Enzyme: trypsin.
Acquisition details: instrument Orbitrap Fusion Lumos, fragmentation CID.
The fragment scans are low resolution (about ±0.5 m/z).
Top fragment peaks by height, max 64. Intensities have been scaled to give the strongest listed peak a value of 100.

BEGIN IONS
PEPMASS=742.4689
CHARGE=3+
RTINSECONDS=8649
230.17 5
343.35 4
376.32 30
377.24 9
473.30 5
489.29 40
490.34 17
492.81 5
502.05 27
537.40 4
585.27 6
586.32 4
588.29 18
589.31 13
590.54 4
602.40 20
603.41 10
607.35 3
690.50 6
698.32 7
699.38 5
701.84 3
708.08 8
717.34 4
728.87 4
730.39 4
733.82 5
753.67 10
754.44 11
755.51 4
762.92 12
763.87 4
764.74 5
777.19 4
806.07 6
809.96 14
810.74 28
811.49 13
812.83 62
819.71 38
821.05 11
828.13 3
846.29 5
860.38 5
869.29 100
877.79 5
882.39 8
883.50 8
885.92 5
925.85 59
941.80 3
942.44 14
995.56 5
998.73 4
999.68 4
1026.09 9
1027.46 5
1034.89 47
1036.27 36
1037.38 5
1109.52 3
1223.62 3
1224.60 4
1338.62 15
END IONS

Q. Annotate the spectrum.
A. 343.35 -> b1; 376.32 -> y1; 377.24 -> y1 13C; 489.29 -> y2; 490.34 -> y2 13C; 502.05 -> y6²⁺; 602.40 -> y3; 603.41 -> y3 13C; 690.50 -> b10²⁺; 698.32 -> b4; 708.08 -> y10²⁺; 717.34 -> y4; 764.74 -> y11²⁺; 811.49 -> b5; 812.83 -> b12²⁺; 821.05 -> y12²⁺; 846.29 -> y5; 869.29 -> b13²⁺; 882.39 -> b6; 925.85 -> b14²⁺; 942.44 -> y14²⁺; 995.56 -> b7; 1223.62 -> b9

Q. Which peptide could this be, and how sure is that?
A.
  [+229.1629]-LLELLALLDREDILK[+229.1629] (99%)